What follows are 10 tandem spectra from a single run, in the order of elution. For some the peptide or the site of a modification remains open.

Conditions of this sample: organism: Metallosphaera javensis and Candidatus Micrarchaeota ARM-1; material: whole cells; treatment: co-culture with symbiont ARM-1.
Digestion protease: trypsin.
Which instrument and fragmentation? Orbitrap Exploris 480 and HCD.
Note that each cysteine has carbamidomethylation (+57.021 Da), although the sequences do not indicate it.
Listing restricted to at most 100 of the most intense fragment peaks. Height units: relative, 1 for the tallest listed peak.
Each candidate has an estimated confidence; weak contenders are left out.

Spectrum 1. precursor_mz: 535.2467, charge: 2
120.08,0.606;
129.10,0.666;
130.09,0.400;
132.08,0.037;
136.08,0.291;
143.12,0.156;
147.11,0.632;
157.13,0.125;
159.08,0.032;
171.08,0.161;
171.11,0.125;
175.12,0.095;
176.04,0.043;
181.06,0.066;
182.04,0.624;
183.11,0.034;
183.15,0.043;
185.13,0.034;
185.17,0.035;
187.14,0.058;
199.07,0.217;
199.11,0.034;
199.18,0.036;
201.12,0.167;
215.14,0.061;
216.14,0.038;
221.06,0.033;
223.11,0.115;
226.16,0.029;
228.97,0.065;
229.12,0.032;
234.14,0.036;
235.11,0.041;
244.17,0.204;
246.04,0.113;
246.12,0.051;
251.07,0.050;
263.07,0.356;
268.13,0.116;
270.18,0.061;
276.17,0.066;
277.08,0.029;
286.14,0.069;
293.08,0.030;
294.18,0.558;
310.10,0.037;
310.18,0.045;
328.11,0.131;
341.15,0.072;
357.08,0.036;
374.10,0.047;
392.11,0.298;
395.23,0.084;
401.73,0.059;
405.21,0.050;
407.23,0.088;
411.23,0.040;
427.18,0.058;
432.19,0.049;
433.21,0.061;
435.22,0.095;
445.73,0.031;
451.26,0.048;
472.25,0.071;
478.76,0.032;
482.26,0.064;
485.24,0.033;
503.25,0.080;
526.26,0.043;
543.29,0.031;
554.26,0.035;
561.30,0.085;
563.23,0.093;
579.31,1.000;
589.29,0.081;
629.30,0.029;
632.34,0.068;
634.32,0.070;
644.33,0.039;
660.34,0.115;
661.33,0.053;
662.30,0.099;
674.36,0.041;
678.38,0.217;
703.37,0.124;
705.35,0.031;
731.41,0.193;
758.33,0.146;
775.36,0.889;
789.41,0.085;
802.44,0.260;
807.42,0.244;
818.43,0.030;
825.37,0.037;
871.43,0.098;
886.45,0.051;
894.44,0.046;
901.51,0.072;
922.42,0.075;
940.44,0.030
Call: none found

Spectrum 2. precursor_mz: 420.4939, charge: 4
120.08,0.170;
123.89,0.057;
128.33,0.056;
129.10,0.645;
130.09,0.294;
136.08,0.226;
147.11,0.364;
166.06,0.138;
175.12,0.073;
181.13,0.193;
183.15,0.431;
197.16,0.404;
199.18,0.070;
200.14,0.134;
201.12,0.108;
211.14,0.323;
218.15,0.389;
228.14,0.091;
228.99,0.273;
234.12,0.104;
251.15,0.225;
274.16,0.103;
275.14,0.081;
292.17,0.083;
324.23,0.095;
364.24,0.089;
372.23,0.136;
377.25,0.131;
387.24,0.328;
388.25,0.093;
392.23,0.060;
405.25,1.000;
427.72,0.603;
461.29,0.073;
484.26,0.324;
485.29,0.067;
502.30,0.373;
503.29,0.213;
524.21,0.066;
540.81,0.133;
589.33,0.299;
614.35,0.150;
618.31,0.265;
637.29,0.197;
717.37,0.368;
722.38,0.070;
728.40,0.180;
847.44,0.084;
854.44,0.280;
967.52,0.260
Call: no confident match

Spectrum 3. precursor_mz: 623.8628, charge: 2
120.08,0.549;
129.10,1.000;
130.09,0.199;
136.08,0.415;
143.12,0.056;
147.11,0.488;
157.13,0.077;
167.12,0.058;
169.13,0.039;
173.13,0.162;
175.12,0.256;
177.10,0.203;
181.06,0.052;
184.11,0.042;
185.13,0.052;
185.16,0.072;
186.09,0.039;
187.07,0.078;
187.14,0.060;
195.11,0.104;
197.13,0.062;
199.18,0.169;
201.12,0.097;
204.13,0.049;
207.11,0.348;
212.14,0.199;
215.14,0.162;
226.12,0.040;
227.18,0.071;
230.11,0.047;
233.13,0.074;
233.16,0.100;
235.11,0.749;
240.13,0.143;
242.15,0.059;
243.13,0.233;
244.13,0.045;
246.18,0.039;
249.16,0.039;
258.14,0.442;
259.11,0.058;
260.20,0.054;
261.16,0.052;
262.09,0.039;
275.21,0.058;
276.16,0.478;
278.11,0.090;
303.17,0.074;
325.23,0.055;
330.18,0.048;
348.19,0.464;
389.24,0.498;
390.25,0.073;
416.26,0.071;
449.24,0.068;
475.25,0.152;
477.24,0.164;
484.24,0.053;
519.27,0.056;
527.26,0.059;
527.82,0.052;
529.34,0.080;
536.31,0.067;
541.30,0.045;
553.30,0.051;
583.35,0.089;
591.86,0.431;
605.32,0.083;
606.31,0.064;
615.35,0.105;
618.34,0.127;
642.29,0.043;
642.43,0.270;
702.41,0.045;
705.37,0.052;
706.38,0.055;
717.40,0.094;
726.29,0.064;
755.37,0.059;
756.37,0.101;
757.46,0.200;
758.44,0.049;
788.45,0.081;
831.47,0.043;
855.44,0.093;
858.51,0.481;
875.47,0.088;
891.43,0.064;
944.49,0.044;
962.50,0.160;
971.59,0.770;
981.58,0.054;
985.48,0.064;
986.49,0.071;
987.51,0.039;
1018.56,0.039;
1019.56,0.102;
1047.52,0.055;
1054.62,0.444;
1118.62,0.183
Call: unidentified

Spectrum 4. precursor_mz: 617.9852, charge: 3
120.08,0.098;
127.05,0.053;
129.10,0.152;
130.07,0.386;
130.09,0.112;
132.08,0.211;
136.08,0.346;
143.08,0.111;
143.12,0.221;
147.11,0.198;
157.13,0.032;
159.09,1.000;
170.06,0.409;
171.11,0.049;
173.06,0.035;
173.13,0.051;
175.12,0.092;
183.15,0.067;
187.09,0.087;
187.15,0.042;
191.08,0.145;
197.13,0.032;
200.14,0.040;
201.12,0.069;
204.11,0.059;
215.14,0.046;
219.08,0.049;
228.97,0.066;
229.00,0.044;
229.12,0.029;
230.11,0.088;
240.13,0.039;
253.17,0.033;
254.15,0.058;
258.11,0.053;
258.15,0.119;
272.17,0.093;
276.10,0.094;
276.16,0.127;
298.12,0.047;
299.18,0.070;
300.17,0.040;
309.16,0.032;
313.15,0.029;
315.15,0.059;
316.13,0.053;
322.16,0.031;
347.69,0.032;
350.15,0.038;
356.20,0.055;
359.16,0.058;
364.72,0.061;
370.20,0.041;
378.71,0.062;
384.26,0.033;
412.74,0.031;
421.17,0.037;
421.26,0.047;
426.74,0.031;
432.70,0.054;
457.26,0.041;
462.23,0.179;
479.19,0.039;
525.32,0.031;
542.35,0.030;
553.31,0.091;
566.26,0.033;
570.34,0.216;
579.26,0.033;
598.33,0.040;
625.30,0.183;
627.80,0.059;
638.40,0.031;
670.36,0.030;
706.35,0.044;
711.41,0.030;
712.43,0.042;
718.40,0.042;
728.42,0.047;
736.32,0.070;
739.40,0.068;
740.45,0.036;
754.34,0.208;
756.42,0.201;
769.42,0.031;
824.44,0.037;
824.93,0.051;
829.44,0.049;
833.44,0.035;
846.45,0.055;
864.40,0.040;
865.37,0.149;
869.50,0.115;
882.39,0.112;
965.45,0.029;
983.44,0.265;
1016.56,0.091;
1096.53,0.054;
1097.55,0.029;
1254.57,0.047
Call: WQK(+14.02)LWLTQEYWEK
Match probability: 90%
PTMs: methylation on K3; Precursor mass error: -1.0 ppm
Explained peaks:
159.09 → W immonium
136.08 → Y immonium
983.44 → y7
570.34 → b4
754.34 → y5
756.42 → b5
147.11 → y1
625.30 → y4
462.23 → y3
129.10 → y1-H2O
865.37 → y6-NH3
276.16 → y2
258.15 → y2-H2O
869.50 → b6
882.39 → y6
130.09 → y1-NH3
553.31 → b4-NH3
230.11 → int TQ
739.40 → b5-NH3
378.71 → b5²⁺
315.15 → b2
359.16 → int TQE
432.70 → y6-H2O²⁺
1096.53 → y8
258.11 → int QE
316.13 → int WE
824.93 → y12-NH3²⁺
728.42 → a5
298.12 → b2-NH3
215.14 → int LT
187.15 → int LT-CO
370.20 → b5-NH3²⁺
457.26 → b3
864.40 → y6-H2O
300.17 → int LW
479.19 → int EYW
350.15 → int YW
824.44 → y12-H2O²⁺
421.17 → int QEY
833.44 → y12²⁺
384.26 → int QK(+14.02)L
197.13 → int LT-H2O
322.16 → int YW-CO
426.74 → b6-NH3²⁺
542.35 → a4
313.15 → y4²⁺

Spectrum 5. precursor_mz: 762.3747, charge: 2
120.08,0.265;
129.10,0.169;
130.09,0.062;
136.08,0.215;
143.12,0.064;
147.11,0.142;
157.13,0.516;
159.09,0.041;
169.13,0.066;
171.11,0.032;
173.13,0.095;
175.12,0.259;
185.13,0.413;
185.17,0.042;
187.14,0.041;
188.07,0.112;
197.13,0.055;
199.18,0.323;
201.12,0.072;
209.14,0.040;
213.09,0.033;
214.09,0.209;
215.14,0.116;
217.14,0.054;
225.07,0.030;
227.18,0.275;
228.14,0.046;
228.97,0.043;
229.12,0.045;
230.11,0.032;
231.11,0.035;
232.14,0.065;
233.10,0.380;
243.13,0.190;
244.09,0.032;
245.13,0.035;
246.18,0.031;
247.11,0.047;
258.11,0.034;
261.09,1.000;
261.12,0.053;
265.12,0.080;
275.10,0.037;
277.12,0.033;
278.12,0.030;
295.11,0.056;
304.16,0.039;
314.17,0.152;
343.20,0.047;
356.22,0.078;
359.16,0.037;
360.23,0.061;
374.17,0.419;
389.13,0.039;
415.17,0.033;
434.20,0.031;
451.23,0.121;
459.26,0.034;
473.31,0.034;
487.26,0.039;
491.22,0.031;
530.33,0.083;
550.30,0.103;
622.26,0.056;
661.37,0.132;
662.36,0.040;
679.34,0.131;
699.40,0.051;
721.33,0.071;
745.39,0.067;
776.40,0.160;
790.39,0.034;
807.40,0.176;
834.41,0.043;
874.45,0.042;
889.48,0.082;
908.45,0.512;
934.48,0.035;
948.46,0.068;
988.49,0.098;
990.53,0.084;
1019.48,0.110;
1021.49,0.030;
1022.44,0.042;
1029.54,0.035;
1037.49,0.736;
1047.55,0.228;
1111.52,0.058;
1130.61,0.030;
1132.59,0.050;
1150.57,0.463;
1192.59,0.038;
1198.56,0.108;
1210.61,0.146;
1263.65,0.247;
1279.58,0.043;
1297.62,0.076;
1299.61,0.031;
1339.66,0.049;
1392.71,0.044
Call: none found

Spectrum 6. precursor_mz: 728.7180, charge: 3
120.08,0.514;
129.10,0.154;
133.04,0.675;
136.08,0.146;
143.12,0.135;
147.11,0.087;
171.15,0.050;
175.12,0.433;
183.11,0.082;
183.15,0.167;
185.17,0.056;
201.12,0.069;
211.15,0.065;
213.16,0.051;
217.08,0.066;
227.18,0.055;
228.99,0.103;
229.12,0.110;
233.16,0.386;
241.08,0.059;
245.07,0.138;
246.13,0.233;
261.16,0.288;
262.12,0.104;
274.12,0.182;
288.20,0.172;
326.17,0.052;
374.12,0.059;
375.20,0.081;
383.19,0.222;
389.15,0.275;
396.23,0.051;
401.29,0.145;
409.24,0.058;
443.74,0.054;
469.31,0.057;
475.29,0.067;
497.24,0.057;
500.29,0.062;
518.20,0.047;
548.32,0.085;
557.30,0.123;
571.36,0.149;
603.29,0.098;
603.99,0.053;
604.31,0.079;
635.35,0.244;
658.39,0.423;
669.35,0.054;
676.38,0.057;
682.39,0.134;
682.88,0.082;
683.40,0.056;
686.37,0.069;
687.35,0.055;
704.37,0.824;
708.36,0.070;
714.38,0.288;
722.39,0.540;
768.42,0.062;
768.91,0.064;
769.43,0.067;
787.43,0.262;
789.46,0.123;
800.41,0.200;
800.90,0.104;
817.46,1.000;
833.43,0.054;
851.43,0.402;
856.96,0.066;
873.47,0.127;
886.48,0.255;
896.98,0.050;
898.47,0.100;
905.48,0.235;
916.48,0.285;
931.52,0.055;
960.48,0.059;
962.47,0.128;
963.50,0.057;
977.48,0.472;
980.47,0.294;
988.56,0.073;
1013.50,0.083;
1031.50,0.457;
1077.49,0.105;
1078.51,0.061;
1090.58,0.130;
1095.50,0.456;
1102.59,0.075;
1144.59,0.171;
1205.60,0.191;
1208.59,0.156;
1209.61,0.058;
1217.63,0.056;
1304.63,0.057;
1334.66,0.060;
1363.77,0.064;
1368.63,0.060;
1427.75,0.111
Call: IFNPLGDPLDNGPM(+15.99)VIK(+14.02)GEK
Match probability: 65%
Next best: IFNPLGDPLDNGPM(+15.99)VIKGE(+14.02)K (prob. 20%); other (prob. 15%)
Explained peaks for the first candidate:
817.46 → y7-NH3
120.08 → F immonium
233.16 → a2
714.38 → y13²⁺
261.16 → b2
905.48 → y17²⁺
383.19 → int PLGD
800.41 → y15²⁺
129.10 → y1-H2O
682.39 → y13-CH4SO²⁺
873.47 → y17-CH4SO²⁺
1427.75 → y13
147.11 → y1
375.20 → b3
1102.59 → y10
988.56 → y9
475.29 → y4
856.96 → y16²⁺
409.24 → y7-NH3²⁺
497.24 → int PLDNG
1217.63 → y11
931.52 → y8
326.17 → int DPL
896.98 → y17-NH3²⁺

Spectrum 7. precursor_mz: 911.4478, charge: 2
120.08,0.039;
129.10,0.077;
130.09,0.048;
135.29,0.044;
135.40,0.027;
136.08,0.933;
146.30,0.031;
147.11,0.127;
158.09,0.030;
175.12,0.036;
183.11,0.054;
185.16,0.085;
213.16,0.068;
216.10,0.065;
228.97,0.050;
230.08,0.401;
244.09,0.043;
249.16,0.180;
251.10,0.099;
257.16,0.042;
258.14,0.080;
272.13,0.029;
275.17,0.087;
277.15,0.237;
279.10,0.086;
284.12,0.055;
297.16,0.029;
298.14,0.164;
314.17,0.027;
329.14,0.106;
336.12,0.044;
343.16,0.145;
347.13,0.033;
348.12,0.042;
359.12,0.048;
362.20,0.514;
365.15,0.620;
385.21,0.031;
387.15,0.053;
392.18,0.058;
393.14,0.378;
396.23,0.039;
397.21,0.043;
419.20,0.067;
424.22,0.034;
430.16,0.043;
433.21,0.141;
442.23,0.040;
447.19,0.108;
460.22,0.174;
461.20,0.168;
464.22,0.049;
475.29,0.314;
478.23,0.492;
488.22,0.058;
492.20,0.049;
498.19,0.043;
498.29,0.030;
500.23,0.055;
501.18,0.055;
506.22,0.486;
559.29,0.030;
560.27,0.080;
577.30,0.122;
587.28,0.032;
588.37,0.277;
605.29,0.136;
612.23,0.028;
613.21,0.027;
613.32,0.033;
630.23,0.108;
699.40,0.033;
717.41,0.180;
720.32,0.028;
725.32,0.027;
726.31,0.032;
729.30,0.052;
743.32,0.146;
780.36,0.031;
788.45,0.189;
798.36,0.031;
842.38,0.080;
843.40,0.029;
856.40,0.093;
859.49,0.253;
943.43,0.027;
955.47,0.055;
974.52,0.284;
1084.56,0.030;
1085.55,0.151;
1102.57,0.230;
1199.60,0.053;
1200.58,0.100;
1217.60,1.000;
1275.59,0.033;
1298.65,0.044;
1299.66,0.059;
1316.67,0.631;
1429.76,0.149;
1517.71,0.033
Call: not identified

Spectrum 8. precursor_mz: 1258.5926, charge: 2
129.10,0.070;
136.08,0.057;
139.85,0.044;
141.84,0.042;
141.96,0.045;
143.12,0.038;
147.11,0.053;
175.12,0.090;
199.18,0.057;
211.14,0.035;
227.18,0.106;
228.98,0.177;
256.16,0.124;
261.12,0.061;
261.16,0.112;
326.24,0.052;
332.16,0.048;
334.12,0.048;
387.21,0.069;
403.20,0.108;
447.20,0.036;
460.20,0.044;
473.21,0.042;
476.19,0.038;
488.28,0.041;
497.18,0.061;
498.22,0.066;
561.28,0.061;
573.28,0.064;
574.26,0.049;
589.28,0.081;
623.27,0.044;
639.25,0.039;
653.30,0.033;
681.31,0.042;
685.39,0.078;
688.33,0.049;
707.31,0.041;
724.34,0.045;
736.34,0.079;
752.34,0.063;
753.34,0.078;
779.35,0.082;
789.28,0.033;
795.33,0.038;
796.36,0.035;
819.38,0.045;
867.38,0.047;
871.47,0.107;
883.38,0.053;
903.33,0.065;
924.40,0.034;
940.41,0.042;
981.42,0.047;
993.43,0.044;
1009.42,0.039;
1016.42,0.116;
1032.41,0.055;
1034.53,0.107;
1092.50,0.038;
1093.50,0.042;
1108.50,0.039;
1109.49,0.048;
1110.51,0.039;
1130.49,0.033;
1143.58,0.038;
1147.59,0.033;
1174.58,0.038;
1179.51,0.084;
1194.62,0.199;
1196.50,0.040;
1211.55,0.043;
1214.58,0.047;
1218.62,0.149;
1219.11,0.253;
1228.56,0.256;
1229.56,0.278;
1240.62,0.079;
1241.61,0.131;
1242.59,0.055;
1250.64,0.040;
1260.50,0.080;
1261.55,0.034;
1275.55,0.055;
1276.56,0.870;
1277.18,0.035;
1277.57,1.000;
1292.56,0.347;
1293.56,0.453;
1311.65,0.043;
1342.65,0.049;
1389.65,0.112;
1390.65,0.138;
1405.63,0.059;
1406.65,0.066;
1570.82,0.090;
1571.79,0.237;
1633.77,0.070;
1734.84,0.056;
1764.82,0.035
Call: AAIMWYM(+15.99)GSVIPPTSDCMNIGGK via the M+1 peak
Match probability: 65%
Next best: AAIM(+15.99)WYMGSVIPPTSDCMNIGGK via the M+1 peak (prob. 15%); AAIMW(+15.99)YMGSVIPPTSDCMNIGGK via the M+1 peak (prob. 10%)
Explained peaks for the first candidate:
1277.57 → y12 iso1
1276.56 → y12
1390.65 → y13 iso1
256.16 → b3
261.16 → y3
1389.65 → y13
1179.51 → y11
779.35 → y7
736.34 → b6
129.10 → y1-H2O
387.21 → b4
498.22 → int PPTSD
573.28 → b5
136.08 → Y immonium
883.38 → b7
147.11 → y1
981.42 → y9
819.38 → b7-CH4SO
940.41 → b8
488.28 → y5
1108.50 → b10-H2O
1009.42 → b9-H2O
1130.49 → y20²⁺

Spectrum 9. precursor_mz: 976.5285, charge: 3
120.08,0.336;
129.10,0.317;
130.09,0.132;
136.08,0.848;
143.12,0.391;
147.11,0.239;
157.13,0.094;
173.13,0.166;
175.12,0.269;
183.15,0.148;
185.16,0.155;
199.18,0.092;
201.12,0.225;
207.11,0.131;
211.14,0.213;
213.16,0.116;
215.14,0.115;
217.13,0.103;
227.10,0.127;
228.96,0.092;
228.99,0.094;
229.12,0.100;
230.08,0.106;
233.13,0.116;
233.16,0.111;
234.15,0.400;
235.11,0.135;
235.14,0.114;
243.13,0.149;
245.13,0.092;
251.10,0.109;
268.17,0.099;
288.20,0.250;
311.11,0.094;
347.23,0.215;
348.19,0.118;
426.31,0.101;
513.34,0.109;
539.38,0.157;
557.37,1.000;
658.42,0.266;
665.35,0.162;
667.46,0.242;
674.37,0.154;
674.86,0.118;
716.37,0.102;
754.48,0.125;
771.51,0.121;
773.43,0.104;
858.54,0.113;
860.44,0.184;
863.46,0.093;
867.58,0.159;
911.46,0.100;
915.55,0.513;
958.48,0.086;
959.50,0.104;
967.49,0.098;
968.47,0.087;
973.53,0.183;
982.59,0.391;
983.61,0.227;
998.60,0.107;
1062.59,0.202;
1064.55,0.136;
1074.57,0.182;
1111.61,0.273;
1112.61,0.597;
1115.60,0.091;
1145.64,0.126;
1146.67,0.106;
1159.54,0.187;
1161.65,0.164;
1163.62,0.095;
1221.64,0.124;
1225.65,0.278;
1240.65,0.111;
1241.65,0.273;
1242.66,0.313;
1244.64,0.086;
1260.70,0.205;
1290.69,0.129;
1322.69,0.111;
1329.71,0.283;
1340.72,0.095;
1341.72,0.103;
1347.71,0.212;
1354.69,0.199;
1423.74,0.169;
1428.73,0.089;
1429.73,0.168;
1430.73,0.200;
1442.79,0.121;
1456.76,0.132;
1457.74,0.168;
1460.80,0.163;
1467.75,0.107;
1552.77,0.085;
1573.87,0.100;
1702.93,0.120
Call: AIK(+14.02)VLQSIDYDSLLEYM(+15.99)GSLTPLLSK
Match probability: 85%
Next best: other (prob. 15%)
PTMs: methylation on K3 and oxidation on M17; Precursor mass error: +0.8 ppm
Explained peaks:
557.37 → y5
136.08 → Y immonium
915.55 → y9
234.15 → y2
982.59 → b9
129.10 → y1-H2O
1242.66 → b11-H2O
1329.71 → b12-H2O
1225.65 → y11
658.42 → y6
667.46 → b6
147.11 → y1
201.12 → int SI
347.23 → y3
211.14 → int PL
1347.71 → b12
1260.70 → b11
1062.59 → y10
1354.69 → y12
173.13 → int SI-CO
1161.65 → y11-CH4SO
1460.80 → b13
665.35 → b12-H2O²⁺
867.58 → b8
539.38 → b5
185.16 → int VL-CO
674.37 → b12²⁺
243.13 → int LE
183.15 → int PL-CO
130.09 → y1-NH3
1290.69 → y12-CH4SO
1145.64 → b10
754.48 → b7
1442.79 → b13-H2O
771.51 → y7
1702.93 → b15
213.16 → int VL
215.14 → int LT
858.54 → y8
998.60 → y10-CH4SO
1467.75 → y13
426.31 → b4
229.12 → int ID
1573.87 → b14
157.13 → a2
311.11 → int YM(+15.99)

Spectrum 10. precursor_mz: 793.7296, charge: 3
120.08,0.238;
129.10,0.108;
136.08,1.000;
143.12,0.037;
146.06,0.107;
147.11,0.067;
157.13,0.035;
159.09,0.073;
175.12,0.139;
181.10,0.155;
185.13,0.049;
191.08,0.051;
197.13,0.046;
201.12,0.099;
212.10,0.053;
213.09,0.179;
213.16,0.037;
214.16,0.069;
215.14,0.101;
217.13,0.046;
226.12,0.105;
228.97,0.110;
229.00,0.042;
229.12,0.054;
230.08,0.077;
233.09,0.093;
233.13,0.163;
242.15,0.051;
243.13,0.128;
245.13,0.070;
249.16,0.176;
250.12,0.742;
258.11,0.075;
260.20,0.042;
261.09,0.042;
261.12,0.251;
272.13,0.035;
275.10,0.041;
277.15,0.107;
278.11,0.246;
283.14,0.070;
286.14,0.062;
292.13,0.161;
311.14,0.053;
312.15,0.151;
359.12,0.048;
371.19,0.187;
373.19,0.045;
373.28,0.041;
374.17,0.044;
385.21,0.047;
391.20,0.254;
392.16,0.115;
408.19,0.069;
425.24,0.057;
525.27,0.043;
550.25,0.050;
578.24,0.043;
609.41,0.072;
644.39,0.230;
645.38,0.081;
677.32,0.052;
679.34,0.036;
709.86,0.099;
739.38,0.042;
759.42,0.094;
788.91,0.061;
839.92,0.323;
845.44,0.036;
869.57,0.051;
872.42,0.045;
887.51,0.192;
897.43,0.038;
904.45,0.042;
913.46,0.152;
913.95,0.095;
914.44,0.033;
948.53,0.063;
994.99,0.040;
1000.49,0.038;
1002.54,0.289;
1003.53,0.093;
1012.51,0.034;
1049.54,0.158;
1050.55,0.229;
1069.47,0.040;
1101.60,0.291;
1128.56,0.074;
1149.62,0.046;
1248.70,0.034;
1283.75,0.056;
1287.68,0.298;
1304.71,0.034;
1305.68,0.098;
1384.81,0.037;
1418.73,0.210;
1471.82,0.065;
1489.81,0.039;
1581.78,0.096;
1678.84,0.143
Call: NYLYFPYMWVDKDWALVR
Match probability: 90%
PTMs: none; Precursor mass error: +4.7 ppm
Explained peaks:
136.08 → Y immonium
250.12 → a2
839.92 → y13²⁺
1287.68 → y10
1101.60 → y9
1002.54 → y8
391.20 → b3
261.12 → int PY
278.11 → b2
120.08 → F immonium
644.39 → y5
1418.73 → y11
887.51 → y7
249.16 → int YL-CO
233.13 → int PY-CO
913.46 → y14²⁺
1678.84 → y13
175.12 → y1
277.15 → int YL
709.86 → y11²⁺
1581.78 → y12
759.42 → y6
159.09 → W immonium
283.14 → int YF-CO
245.13 → int FP
408.19 → int YFP
311.14 → int YF
185.13 → int AL
217.13 → int FP-CO
373.19 → b3-H2O
374.17 → b3-NH3
578.24 → int PYMW
261.09 → b2-NH3
904.45 → y14-H2O²⁺
994.99 → y15²⁺
213.16 → int LV
157.13 → int AL-CO